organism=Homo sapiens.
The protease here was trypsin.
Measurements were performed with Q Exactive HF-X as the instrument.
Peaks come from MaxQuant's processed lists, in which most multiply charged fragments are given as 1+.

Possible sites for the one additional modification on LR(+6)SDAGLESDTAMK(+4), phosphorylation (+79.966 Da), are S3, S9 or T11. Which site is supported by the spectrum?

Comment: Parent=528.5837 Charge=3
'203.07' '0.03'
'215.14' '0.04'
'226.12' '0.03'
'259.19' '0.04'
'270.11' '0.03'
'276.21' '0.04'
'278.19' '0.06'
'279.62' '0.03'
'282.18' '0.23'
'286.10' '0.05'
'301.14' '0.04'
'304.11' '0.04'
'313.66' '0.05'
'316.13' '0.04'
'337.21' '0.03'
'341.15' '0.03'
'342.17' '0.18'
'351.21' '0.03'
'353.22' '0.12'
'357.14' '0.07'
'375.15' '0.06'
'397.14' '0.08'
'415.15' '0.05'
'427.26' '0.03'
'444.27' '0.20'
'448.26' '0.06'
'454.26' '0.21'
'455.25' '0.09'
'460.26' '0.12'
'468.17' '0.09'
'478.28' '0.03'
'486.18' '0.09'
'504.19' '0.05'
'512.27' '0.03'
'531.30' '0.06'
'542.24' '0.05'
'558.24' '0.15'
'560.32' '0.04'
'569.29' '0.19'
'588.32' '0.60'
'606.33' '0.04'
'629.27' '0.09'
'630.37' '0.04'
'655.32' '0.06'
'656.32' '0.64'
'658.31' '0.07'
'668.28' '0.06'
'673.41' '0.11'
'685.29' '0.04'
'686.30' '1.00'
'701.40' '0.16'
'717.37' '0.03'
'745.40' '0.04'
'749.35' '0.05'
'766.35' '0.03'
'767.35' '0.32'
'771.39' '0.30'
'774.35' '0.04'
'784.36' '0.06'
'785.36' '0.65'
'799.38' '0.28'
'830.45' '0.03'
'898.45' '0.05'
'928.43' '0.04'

Answer: S3 (LR(+6)S(ph)DAGLESDTAMK(+4)). Evidence: y6 at 656.32, b6 at 686.30 and y7 at 785.36. Fits S3. Does not fit S9. The assignment to S3 agrees with y6 at 656.32, b6 at 686.30 and y7 at 785.36, while the assignment to T11 does not.

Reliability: confident
Peak annotations: SD internal at 203.07 | b2-NH3 at 259.19 | b2 at 276.21 | b4++ at 279.62 | y2 at 282.18 | b7-H3PO4++ at 351.21 | y3 at 353.22 | SDTA internal at 375.15 | y4 at 454.26 | b4-H3PO4 at 460.26 | b5-H3PO4 at 531.30 | b4 at 558.24 | y5 at 569.29 | b6-H3PO4 at 588.32 | b5 at 629.27 | y6 at 656.32 | b6-H2O at 668.28 | b6 at 686.30 | b7-H3PO4 at 701.40 | y7-H2O at 767.35 | a7 at 771.39 | y7 at 785.36 | b7 at 799.38 | b8-H3PO4 at 830.45 | y8 at 898.45 | b8 at 928.43